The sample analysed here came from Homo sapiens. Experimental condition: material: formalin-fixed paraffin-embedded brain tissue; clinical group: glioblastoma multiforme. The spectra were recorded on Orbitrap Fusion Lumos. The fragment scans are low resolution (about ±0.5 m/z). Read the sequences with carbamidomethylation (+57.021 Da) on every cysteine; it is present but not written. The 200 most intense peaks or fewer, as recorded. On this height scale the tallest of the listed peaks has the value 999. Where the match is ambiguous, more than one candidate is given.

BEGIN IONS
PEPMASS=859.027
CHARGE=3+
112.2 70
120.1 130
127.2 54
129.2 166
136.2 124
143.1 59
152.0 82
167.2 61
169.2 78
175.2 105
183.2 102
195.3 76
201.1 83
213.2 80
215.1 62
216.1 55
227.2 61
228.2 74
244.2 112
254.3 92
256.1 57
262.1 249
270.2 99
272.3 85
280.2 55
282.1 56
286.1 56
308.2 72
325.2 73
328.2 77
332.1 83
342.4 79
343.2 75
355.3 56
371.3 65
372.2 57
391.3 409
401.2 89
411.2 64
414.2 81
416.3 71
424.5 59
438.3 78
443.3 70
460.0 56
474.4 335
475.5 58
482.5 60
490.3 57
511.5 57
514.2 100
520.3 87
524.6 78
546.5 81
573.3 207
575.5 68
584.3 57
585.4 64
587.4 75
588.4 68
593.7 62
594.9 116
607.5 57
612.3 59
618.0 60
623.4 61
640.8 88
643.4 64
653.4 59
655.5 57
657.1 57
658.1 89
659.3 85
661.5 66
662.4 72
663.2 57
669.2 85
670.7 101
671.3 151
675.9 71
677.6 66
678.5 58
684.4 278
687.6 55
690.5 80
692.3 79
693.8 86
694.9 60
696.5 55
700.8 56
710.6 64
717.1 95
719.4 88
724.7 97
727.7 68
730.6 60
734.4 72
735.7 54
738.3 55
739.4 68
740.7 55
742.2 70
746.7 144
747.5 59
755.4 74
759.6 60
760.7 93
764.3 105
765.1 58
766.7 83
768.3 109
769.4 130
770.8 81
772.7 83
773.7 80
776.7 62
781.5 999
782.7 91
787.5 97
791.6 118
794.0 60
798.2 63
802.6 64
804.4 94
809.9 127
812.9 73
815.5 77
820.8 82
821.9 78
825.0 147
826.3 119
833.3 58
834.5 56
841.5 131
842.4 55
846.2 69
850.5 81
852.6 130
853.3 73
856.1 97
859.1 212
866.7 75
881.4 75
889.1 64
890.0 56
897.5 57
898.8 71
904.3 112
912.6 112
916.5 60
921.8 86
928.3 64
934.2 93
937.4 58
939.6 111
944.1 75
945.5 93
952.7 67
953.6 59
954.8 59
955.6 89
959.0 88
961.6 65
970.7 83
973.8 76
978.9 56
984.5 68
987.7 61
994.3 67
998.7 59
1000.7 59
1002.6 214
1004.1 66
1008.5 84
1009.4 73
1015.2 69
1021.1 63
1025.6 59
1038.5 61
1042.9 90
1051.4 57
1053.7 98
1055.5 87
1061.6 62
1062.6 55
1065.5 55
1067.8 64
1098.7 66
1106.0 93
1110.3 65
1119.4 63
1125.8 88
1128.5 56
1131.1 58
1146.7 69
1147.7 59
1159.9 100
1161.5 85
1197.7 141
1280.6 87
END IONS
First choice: S[Phospho]RS[Phospho]PT[Phospho]PPSSAGLGSNSAPPIPDSR
P(correct): 70%
Other candidates: SRS[Phospho]PT[Phospho]PPSS[Phospho]AGLGSNSAPPIPDSR 10%; S[Phospho]RS[Phospho]PTPPSS[Phospho]AGLGSNSAPPIPDSR 5%; SRS[Phospho]PT[Phospho]PPS[Phospho]SAGLGSNSAPPIPDSR 5%
The doubt is over which residue is modified.
Protein match: Calcium homeostasis endoplasmic reticulum protein (CHERP, Q8IWX8)
Taxon: Homo sapiens
Matched peaks, assuming the first:
m/z 175.2: y1
m/z 262.1: y2
m/z 391.3: y7^2+
m/z 474.4: y4
m/z 475.5: y4 M+1
m/z 490.3: b4-H3PO4
m/z 520.3: b9-H3PO4^2+
m/z 587.4: y5
m/z 671.3: b5-H3PO4
m/z 684.4: y6 or y14^2+
m/z 768.3: b6-H3PO4
m/z 781.5: y7
m/z 852.6: y8
m/z 897.5: b18-H3PO4^2+
m/z 904.3: y19^2+
m/z 939.6: y9
m/z 1002.6: b20-H3PO4^2+
m/z 1053.7: y10
m/z 1197.7: y12
m/z 1280.6: b12-H3PO4